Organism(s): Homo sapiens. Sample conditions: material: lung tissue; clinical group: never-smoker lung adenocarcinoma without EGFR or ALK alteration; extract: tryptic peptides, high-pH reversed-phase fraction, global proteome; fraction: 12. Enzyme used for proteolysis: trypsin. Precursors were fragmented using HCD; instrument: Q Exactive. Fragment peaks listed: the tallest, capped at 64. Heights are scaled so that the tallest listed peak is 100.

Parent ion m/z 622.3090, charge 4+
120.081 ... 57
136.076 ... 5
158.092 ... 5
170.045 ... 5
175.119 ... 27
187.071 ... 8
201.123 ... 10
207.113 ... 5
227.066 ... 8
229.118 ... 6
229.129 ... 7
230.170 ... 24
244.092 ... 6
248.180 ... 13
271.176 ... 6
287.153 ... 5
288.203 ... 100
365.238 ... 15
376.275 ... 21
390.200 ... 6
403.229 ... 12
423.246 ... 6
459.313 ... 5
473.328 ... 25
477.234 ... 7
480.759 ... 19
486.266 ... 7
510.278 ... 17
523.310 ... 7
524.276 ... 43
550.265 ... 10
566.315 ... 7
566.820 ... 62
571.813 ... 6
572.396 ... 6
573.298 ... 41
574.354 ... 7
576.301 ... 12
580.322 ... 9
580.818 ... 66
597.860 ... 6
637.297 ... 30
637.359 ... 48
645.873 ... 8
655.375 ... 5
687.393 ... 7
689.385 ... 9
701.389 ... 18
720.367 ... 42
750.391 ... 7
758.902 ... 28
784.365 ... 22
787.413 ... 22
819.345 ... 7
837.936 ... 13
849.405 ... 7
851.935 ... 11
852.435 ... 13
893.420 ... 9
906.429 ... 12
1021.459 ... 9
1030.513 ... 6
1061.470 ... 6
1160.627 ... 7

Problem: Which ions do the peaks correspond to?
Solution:
120.08	Imm-F
158.09	y1-NH3
175.12	y1
187.07	internal GE
201.12	internal SL
229.12	internal DL
230.17	tag ion
244.09	internal QD
271.18	y2-NH3
288.20	y2
390.20	b1
403.23	y3
423.25	b5 2+
477.23	b2
480.76	b6 2+
486.27	y4-CH4SO
524.28	b7 2+
550.27	y4
571.81	b8-H2O 2+
573.30	y5-CH4SO
576.30	b3
580.82	b8 2+
637.30	y5
637.36	b9 2+
689.39	b4
701.39	b10 2+
720.37	y6-CH4SO
750.39	b11-NH3 2+
758.90	b11 2+
784.37	y6
787.41	b12 2+
849.41	y7-CH4SO
851.94	b13 2+
852.44	b13 2+ M+1
906.43	y8-CH4SO
1021.46	y9-CH4SO
1030.51	b7-NH3
1160.63	b8

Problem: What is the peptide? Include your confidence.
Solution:
1) [TMT6plex]-C[Carbamidomethyl]SVIRDSLLQDGEFSM[Oxidation]DLR (confidence 0.99)

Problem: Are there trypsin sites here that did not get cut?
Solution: 1 missed, following R5.